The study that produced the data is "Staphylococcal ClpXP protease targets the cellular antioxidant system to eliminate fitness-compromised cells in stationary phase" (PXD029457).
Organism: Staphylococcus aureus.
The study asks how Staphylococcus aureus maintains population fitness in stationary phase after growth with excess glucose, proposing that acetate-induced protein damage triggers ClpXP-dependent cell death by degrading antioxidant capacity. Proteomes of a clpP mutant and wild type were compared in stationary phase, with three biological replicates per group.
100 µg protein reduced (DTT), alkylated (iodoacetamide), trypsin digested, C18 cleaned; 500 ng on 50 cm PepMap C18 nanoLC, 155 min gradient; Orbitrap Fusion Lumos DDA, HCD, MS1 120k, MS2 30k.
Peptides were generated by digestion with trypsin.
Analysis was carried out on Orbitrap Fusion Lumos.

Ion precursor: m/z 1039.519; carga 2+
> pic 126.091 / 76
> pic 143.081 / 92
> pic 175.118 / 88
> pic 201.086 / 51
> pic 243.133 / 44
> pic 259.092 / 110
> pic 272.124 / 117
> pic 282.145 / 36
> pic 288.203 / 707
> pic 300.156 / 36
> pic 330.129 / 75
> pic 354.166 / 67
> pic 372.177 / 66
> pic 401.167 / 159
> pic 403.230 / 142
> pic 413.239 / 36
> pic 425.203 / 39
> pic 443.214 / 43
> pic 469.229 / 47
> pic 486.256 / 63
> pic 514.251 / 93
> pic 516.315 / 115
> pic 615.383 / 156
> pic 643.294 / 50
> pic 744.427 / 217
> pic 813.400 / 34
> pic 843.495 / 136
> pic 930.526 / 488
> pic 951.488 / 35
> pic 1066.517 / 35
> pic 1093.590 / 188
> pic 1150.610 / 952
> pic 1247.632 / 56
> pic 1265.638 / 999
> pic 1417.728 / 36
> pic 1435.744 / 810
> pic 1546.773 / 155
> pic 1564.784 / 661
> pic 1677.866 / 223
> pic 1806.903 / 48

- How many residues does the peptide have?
  A total of 18 residues.

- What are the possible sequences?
  AAEELEK[Acetyl]DGYSVEVIDLR (probable, 90%)

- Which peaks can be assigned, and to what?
  1265.638: y11, 1150.610: y10, 1435.744: y12, 288.203: y2, 1564.784: y13, 930.526: y8, 1677.866: y14, 744.427: y6, 1093.590: y9, 401.167: b4, 615.383: y5, 1546.773: y13-H2O, 403.230: y3, 843.495: y7, 272.124: b3, 516.315: y4, 259.092: int. EE, 514.251: b5, 143.081: b2, 175.118: y1, 126.091: immonium K(ac)-NH3, 330.129: int. AEE, 354.166: int. EEL-H2O, 372.177: int. EEL, 486.256: a5, 1247.632: y11-H2O, 201.086: int. AE, 643.294: b6, 1806.903: y15, 243.133: int. EL, 443.214: int. AEEL, 1417.728: y12-H2O, 413.239: int. LEK[Acetyl], 282.145: int. EK[Acetyl]-H2O, 300.156: int. EK[Acetyl], 813.400: b7

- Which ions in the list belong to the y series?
  y1, y2, y3, y4, y5, y6, y7, y8, y9, y10, y11, y12, y13, y14 and y15.

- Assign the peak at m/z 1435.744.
  That peak, m/z 1435.744, is y12: the last 12 residues (KDGYSVEVIDLR), charge 1+.

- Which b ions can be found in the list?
  b2, b3, b4, b5, b6 and b7.